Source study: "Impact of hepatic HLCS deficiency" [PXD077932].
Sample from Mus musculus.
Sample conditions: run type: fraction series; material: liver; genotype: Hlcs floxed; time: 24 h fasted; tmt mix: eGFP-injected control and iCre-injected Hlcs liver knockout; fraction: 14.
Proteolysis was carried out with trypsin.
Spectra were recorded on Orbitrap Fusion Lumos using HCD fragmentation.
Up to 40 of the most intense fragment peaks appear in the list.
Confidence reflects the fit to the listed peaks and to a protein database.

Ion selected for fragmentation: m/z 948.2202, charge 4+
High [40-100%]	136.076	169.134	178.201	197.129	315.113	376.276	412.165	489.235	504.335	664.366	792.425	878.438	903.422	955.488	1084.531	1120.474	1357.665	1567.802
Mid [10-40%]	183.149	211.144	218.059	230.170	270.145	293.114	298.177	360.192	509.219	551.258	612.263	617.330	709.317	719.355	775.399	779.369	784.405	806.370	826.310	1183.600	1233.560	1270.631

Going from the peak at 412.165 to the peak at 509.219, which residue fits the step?
Taking the difference yields 97.054, in agreement with proline (P), residue mass 97.053.

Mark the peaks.
mz,ion
376.276,y1
504.335,y2
664.366,y3
792.425,y4
955.488,y5
1084.531,y6
1183.600,y7
1270.631,y8
1357.665,y9
1567.802,y11
784.405,y11^2
218.059,b2
315.113,b3
412.165,b4
509.219,b5
719.355,b7
1120.474,b11
1233.560,b12
775.399,y4-NH3
169.134,int PV-CO
183.149,int PI-CO
197.129,int PV
211.144,int PI
293.114,int YE
298.177,int SLP
360.192,int PVY
489.235,int PVYE
612.263,int PIDNGD
617.330,int PPPPID
136.076,imm Y
230.170,tag ion

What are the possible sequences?
C(+57.02)GPPPPIDNGDITSLSLPVYEPLSSVEYQC(+57.02)QK(+229.16)
Chance of being right: 99%

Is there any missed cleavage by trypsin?
None were missed.

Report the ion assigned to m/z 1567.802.
It is y11 at m/z 1567.802: the last 11 residues (PLSSVEYQCQK), charge 1+.